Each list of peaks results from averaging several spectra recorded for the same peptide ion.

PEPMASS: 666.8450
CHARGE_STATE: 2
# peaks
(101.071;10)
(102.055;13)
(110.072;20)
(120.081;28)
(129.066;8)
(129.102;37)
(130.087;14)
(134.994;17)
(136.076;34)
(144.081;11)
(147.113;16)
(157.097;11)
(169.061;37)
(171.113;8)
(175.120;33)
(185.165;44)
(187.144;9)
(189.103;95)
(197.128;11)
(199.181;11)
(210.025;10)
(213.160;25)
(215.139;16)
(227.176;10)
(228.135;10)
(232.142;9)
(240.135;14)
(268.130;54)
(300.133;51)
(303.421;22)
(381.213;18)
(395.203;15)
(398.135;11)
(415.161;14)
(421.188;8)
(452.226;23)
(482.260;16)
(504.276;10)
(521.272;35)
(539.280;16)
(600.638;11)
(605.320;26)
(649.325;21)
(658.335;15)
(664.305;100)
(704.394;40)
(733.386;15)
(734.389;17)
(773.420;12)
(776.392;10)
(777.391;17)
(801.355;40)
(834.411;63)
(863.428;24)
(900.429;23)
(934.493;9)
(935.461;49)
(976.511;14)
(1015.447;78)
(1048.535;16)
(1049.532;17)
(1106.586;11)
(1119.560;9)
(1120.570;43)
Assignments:
ion	m/z
y1	147.11
y3	421.19
y6	776.39
y7	863.43
y8	976.51
b2	157.10
b3	228.14
y1-NH3	130.09
b6-H2O	539.28
a2	129.10
p-NH3++	658.34
imm. E	102.06
Candidate peptides:
1) VGAELSLEIC(cam)NK, probability 0.90
Mods: carbamidomethylation on C10
Elemental formula: C56H97N15O20S
Calculated mass: 1331.6755 Da
Backbone bonds with an ion: 7 of 11

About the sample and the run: This one is from Escherichia coli. Fragmentation method: HCD.